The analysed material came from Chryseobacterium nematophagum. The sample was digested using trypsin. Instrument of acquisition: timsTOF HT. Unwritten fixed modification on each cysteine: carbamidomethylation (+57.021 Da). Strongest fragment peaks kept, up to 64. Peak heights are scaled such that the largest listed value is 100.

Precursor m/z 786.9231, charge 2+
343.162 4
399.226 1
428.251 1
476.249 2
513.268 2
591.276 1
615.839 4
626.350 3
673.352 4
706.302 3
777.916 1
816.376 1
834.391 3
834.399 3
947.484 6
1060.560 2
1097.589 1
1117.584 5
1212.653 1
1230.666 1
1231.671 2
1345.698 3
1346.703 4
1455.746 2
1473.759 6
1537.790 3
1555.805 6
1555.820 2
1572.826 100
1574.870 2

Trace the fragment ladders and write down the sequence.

Precursor: m/z 786.9231; charge: 2+; neutral mass: 1571.832 Da.

The y ions, taken from the C-terminus, build up from water plus a proton (19.018):
y? 476.249: +457.231 = a stretch that the mass alone does not identify
y? 591.276: +115.027 = D
y? 706.302: +115.026 = D
y? 834.399: +128.097 = K
y? 947.484: +113.085 = L/I
y? 1060.560: +113.076 = L/I
y? 1117.584: +57.024 = G
y? 1230.666: +113.082 = L/I
y? 1345.698: +115.032 = D
y? 1473.759: +128.061 = Q
Step from the last y ion to MH+: 99.08 = V

The b ladder begins at 1.007 (a proton) and is read from the N-terminus:
b? 343.162: +342.155 = a stretch that the mass alone does not identify
b? 513.268: +170.106 = a gap that may be A + V, or G + L/I (this step gives no order)
b? 626.350: +113.082 = L/I
b? 1097.589: +471.239 = a stretch that the mass alone does not identify
From the last b ion to the whole peptide (MH+ - H2O): 457.24 = a stretch that the mass alone does not identify

Together the steps give VQDLGLLKDD<457.231>, with each open stretch written as its mass. Mass does not tell L from I, so L stands for either.

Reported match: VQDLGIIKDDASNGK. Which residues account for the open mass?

ASNGK weighs 457.228, for the gap of 457.231.
Total: 1571.816 Da calculated, 1571.832 Da from the precursor.

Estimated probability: 0.99
Identified fragments:
| m/z | ion |
|---|---|
| 343.16 | b3 |
| 399.23 | int. DLGI |
| 476.25 | y5 |
| 513.27 | b5 |
| 591.28 | y6 |
| 615.84 | y12 2+ |
| 626.35 | b6 |
| 673.35 | y13 2+ |
| 706.30 | y7 |
| 777.92 | precursor-H2O 2+ |
| 816.38 | y8-H2O |
| 834.40 | y8 |
| 947.48 | y9 |
| 1060.56 | y10 |
| 1097.59 | b10 |
| 1117.58 | y11 |
| 1212.65 | y12-H2O |
| 1230.67 | y12 |
| 1231.67 | y12 isotope |
| 1345.70 | y13 |
| 1346.70 | y13 isotope |
| 1455.75 | y14-H2O |
| 1473.76 | y14 |
| 1572.83 | precursor |